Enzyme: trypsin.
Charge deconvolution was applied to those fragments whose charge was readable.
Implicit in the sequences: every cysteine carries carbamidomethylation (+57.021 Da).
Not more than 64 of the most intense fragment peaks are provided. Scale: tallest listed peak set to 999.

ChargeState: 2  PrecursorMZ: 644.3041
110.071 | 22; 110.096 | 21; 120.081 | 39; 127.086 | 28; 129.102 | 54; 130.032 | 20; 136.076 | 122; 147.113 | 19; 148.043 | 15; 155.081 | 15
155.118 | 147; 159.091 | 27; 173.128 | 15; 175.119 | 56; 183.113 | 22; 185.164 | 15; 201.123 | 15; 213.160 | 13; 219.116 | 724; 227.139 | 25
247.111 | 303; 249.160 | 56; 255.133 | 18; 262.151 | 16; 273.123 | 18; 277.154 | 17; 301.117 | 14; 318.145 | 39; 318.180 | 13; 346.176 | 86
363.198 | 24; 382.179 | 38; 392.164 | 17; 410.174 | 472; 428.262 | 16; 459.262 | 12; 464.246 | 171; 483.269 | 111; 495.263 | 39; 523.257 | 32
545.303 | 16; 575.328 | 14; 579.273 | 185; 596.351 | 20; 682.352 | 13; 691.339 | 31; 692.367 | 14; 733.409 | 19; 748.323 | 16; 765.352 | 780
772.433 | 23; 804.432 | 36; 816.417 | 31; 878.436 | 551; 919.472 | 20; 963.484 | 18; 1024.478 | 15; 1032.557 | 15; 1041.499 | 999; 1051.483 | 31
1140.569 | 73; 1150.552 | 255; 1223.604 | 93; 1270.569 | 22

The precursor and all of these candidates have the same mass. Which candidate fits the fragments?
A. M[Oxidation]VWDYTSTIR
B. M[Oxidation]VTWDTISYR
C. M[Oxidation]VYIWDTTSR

M[Oxidation]VYIWDTTSR, option C.

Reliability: 0.99
Assigned peaks:
136.08  immonium Y
159.09  immonium W
175.12  y_1
183.11  b_2-CH4SO
219.12  a_2
247.11  b_2
249.16  int YI-CO
262.15  y_2
277.15  int YI
346.18  y_3-NH3
363.20  y_3
382.18  a_3
392.16  b_3-H2O
410.17  b_3
459.26  b_4-CH4SO
464.25  y_4
495.26  a_4
523.26  b_4
579.27  y_5
748.32  y_6-NH3
765.35  y_6
878.44  y_7
1024.48  y_8-NH3
1041.50  y_8
1140.57  y_9